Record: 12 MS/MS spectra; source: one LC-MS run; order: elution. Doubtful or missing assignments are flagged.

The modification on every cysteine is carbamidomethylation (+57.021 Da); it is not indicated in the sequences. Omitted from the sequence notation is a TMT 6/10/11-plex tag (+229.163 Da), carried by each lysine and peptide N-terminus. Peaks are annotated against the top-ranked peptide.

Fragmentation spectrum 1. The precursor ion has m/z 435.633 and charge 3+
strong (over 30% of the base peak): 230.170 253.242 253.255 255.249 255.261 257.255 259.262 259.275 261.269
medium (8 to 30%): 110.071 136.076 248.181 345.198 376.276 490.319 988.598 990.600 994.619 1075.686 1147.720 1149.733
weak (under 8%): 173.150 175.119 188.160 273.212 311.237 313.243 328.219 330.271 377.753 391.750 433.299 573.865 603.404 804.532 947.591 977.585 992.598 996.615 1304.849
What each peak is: no assignments
Candidate peptides: no reliable match

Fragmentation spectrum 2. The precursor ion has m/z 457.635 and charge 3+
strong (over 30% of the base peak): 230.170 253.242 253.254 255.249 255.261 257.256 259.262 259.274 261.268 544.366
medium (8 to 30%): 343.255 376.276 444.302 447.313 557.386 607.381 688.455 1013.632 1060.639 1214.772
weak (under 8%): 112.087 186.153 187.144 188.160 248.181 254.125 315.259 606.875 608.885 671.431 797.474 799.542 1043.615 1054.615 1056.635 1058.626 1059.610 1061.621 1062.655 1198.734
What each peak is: 376.276 = y1+, 447.313 = y2+, 544.366 = y3+, 343.255 = b1+, 444.302 = b2+, 557.386 = b3+, 671.431 = b4+, 315.259 = a1+, 112.087 = Imm-R-NH3, 230.170 = whole tag
Candidate peptides:
1. ITLNRPAK	high, 90%
Matched intensity: 22%

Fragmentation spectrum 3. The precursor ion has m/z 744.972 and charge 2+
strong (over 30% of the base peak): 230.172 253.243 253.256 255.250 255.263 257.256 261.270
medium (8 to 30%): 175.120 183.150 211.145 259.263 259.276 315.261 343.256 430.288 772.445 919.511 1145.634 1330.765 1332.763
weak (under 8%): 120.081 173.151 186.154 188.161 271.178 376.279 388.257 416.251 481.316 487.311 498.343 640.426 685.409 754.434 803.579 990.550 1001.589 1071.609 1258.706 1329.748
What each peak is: 376.279 = y1+, 343.256 = b1+, 430.288 = b2+, 640.426 = b4+, 416.251 = y6-H2O++, 315.261 = a1+, 230.172 = whole tag
Candidate peptides:
1. LSPLMIAASK	low, 40%
Probable second peptide in the scan: LSGPTSFAPLIR, charge 2, m/z 744.45; its peaks: 175.120 = y1+, 487.311 = b3+, 498.343 = y4+, 685.409 = b5+, 772.445 = b6+, 919.511 = b7+, 990.550 = b8+, 1145.634 = y11+

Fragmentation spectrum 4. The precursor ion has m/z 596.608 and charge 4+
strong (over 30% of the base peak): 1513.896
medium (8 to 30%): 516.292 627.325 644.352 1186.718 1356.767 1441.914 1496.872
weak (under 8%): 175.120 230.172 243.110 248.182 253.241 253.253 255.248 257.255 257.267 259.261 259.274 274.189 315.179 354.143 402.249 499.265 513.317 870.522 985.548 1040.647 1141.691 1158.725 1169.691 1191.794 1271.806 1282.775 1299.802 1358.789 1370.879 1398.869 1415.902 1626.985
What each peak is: 175.120 = y1+, 274.189 = y2+, 402.249 = y3+, 516.292 = y4+, 644.352 = y5+, 870.522 = y7+, 985.548 = y8+, 1186.718 = b5+, 1299.802 = b6+, 1398.869 = b7+, 1513.896 = b8+, 1626.985 = b9+, 499.265 = y4-NH3+, 627.325 = y5-NH3+, 1040.647 = b4-NH3+, 1169.691 = b5-NH3+, 1282.775 = b6-NH3+, 1496.872 = b8-NH3+, 1158.725 = a5+, 1271.806 = a6+, 1370.879 = a7+, 243.110 = QN internal, 230.172 = whole tag
Candidate peptides:
1. RQWKELVDILQNQVR	very high, 99%
Matched intensity: 72%

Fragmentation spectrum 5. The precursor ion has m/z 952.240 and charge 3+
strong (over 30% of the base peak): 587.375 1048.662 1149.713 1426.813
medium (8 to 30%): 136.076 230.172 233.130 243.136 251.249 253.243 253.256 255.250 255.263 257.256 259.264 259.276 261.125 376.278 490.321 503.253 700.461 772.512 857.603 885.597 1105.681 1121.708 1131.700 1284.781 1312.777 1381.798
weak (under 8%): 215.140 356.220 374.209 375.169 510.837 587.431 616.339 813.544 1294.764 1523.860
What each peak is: 376.278 = y1+, 490.321 = y2+, 587.375 = y3+, 700.461 = y4+, 813.544 = y5+, 587.431 = b1+, 772.512 = b3+, 885.597 = b4+, 1048.662 = b5+, 1149.713 = b6+, 1312.777 = b7+, 1426.813 = b8+, 1523.860 = b9+, 1131.700 = b6-H2O+, 1294.764 = b7-H2O+, 857.603 = a4+, 1121.708 = a6+, 1284.781 = a7+, 215.140 = IE-CO internal, 233.130 = PY-CO internal, 243.136 = IE internal, 261.125 = PY internal, 356.220 = IEI internal, 374.209 = PYI internal, 375.169 = YNP internal, 503.253 = PYIE internal, 616.339 = PYIEI internal, 136.076 = Imm-Y, 230.172 = whole tag
Candidate peptides:
1. KGQLYTYNPYIEIIIPNK	high, 90%
Matched intensity: 78%

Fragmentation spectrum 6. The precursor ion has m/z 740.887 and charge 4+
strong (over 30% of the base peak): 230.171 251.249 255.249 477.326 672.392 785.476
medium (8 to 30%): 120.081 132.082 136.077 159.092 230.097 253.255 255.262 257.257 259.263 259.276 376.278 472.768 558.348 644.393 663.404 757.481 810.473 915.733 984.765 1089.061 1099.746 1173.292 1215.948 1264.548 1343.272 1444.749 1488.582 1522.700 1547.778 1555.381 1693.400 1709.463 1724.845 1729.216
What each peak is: 376.278 = y1+, 477.326 = y2+, 663.404 = y3+, 810.473 = y4+, 558.348 = b3+, 672.392 = b4+, 785.476 = b5+, 644.393 = a4+, 757.481 = a5+, 120.081 = Imm-F, 136.077 = Imm-Y, 159.092 = Imm-W, 230.171 = whole tag
Candidate peptides:
1. QSINIPCSYMSNPAATSVFWTK	high, 90%
Matched intensity: 51%

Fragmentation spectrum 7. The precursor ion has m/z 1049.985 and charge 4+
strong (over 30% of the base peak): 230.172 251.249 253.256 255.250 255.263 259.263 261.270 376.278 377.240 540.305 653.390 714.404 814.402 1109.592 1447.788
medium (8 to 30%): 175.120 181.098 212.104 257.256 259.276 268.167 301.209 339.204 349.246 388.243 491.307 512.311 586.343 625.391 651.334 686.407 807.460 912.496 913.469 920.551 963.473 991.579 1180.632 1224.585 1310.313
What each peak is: no assignments
Candidate peptides: not identified

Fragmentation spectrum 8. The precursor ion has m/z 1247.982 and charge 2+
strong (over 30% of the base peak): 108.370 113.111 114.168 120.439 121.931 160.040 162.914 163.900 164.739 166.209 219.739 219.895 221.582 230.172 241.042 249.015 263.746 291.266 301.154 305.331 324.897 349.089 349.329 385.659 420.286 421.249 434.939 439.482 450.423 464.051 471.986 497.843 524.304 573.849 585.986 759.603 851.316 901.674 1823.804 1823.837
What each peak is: no assignments
Candidate peptides: no peptide assigned

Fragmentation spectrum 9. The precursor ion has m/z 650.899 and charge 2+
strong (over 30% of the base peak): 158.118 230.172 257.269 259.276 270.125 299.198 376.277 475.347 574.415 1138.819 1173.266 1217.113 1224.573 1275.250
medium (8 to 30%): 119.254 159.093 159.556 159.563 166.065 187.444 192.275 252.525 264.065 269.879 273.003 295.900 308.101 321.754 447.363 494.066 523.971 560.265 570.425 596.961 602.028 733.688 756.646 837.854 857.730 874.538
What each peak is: no assignments
Candidate peptides: none found

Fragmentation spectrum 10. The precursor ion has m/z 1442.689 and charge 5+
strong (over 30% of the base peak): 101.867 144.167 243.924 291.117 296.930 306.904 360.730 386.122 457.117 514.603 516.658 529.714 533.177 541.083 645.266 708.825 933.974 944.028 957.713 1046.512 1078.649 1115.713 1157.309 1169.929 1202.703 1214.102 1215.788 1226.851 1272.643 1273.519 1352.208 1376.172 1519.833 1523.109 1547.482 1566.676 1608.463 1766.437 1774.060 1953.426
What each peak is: no assignments
Candidate peptides: no peptide assigned

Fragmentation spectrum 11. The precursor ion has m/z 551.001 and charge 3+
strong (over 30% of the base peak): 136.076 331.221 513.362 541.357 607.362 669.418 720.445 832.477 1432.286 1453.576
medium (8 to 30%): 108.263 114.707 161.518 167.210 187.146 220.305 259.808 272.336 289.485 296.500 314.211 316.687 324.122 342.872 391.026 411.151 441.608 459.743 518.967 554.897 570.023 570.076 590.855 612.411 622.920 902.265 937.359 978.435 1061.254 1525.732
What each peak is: 607.362 = y5+, 720.445 = y6+, 331.221 = b1+, 541.357 = b3+, 669.418 = b4+, 832.477 = b5+, 513.362 = a3+, 314.211 = VLT internal, 136.076 = Imm-Y
Candidate peptides:
1. TPIQYVLTLFAR	high, 95%
Matched intensity: 43%

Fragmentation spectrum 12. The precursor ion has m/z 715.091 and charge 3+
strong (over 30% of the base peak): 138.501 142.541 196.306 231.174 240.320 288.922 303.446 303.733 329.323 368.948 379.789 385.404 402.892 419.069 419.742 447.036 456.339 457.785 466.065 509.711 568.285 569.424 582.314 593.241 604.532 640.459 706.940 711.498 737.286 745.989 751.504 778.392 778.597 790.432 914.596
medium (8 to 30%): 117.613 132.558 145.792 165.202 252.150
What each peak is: 778.392 = y6+, 456.339 = b2+, 569.424 = b3+, 640.459 = b4+, 711.498 = b5+
Candidate peptides:
1. ILIAAPSMILLPVFMER	high, 90%
Matched intensity: 24%

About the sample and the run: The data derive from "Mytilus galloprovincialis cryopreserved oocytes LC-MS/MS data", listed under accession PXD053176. The sample is from Mytilus galloprovincialis. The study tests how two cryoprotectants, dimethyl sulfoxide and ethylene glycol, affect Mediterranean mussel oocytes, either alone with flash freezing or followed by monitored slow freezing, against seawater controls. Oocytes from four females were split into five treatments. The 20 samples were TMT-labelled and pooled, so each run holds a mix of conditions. Conditions of this sample: material: oocytes; multiplexed conditions: seawater control, DMSO 1.5 M, ethylene glycol 1.5 M, each cryoprotectant with flash freezing or monitored slow freezing; fraction: 8. Cleavage enzyme: trypsin. The peptides were measured on LTQ Orbitrap Elite.